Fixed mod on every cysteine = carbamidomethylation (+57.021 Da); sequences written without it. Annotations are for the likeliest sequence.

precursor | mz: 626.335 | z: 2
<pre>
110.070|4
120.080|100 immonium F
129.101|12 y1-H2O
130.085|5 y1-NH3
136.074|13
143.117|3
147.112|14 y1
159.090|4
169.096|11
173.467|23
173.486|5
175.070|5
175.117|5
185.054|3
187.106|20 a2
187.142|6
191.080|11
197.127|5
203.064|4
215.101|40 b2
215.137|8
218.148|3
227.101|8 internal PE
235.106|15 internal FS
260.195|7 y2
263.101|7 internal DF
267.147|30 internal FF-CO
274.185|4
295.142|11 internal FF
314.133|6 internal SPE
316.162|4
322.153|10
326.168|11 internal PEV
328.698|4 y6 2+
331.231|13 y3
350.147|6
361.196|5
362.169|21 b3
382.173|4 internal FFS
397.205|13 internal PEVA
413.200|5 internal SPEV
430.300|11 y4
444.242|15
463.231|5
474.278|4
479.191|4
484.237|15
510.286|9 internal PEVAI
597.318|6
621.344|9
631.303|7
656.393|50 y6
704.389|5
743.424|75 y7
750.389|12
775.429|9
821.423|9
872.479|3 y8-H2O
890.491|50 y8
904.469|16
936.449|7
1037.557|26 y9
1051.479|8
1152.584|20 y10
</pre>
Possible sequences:
1. VDFFSPEVAIK: 99%
Modifications: none | Molecular formula: C60H90N12O17 | Calculated mass: 1250.6547 Da | Intensity explained: 68% | Protein's organism: Labeo rohita | Measured neutral mass: 1250.655 Da

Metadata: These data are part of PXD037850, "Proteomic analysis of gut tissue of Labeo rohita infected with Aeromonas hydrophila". The origin of the sample is Labeo rohita. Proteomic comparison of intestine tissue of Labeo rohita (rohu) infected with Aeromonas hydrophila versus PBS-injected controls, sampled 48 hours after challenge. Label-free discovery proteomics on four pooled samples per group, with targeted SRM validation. Experimental condition: material: intestine tissue; treatment: vehicle (PBS injection); time: 48 hours post infection. Protease: trypsin. Fragmentation by HCD; spectra measured on Orbitrap Fusion.